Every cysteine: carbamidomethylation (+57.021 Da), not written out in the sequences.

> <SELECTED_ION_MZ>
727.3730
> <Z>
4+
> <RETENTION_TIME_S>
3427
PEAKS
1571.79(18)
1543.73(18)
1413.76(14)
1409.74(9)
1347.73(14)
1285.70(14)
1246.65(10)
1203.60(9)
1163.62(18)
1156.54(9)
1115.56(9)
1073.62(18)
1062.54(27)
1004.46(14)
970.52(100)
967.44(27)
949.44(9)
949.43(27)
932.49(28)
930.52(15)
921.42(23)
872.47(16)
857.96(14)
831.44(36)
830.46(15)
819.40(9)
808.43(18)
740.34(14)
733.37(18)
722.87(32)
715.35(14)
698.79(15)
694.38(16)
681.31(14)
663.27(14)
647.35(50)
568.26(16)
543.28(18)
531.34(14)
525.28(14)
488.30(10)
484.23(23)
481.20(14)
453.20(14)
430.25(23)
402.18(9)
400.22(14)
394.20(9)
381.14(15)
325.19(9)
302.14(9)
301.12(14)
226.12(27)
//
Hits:
1. VDHESLNATPQVAMQVLEIHYTPSVK | 0.90
Cleavages seen: 9 of 25 | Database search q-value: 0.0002 | Source protein: Cell adhesion molecule 2 (Cadm2, Q8BLQ9) | Taxon: Mus musculus | Observed mass: 2905.463 Da | Residues the ladder does not order: V1-E4, S5-L6, N7-T9, P10-Q11, A13-M14, V16-I19, Y21-K26
Identified fragments: {"y17²⁺": 970.52, "y17³⁺": 647.35, "y7": 831.44, "precursor-H2O⁴⁺": 722.87, "b9": 967.44, "b9²⁺": 484.23, "y14²⁺": 808.43, "y6": 694.38, "int LNAT": 400.22, "y15²⁺": 857.96, "y11": 1285.70, "y12": 1413.76, "b4": 481.20, "b6": 681.31, "int PQV": 325.19, "int HYT": 402.18, "b9-H2O": 949.44}

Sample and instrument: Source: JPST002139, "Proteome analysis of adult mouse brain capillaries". Species of origin: Mus musculus. Sample conditions: time: adult. Protein digestion was performed with trypsin. The peptides were measured on TripleTOF 5600.